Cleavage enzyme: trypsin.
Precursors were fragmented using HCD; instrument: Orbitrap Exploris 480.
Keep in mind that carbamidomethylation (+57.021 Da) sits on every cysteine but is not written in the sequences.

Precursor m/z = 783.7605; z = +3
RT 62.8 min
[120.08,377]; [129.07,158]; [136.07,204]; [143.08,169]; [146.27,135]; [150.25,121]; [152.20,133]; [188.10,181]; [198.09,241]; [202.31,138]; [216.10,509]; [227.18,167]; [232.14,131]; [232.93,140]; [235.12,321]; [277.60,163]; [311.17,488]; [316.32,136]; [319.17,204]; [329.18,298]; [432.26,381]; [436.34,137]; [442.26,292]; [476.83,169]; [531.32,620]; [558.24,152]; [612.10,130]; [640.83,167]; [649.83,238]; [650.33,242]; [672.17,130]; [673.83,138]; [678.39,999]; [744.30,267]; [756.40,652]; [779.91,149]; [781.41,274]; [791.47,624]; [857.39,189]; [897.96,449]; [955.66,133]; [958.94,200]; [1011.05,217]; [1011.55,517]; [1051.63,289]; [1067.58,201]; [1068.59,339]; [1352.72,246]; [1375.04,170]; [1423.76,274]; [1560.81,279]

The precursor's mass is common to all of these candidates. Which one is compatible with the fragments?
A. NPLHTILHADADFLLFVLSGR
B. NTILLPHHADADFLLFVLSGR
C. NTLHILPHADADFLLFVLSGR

B

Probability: 0.99
Assignments:
120.08  immonium F
188.10  a(2)
198.09  b(2)-H2O
216.10  b(2)
227.18  IL internal
232.14  y(2)
235.12  PH internal
311.17  b(3)-H2O
319.17  y(3)
329.18  b(3)
432.26  y(4)
442.26  b(4)
531.32  y(5)
558.24  PHHAD internal
640.83  b(12)-H2O^2+
649.83  b(12)^2+
650.33  b(12)^2+ isotope
678.39  y(6)
779.91  b(14)^2+
791.47  y(7)
897.96  y(16)^2+
1011.05  y(18)^2+
1011.55  y(18)^2+ isotope
1051.63  y(9)
1067.58  y(19)^2+
1352.72  y(12)
1423.76  y(13)
1560.81  y(14)